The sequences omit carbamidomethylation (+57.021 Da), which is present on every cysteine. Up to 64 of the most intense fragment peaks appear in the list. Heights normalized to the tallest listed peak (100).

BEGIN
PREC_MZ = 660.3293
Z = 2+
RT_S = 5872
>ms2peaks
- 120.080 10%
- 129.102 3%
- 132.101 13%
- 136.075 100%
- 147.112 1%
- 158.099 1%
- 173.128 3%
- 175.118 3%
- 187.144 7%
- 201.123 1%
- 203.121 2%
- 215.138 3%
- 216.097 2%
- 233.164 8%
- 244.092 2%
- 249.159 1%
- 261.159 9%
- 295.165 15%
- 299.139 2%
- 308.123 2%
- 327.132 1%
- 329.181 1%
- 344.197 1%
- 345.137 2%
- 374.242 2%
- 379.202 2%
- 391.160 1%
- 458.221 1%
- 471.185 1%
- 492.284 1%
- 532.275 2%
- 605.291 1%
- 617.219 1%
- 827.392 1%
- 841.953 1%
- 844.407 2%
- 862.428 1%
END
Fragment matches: 120.08 = F immonium, 132.10 = y(1), 136.08 = Y immonium, 187.14 = int LT-CO, 215.14 = int LT, 216.10 = int TN, 233.16 = a(2), 244.09 = int NE, 261.16 = b(2), 295.17 = y(2), 299.14 = int YY-CO, 308.12 = int SGY, 327.13 = int YY, 329.18 = int LTN, 345.14 = int TNE, 374.24 = b(3), 458.22 = int LTNE, 471.19 = int SGYY, 862.43 = b(8)
Putative peptide: LFLTNESGYYL
ID confidence: low, 50%
Next best: LFITNESGYYL, low, 50%
Leucine and isoleucine cannot be told apart here.

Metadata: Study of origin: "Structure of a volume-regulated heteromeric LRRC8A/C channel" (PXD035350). Species listed for the study: Homo sapiens and Mus musculus. The proteins were cleaved with trypsin. Spectra were acquired on Orbitrap Exploris 480.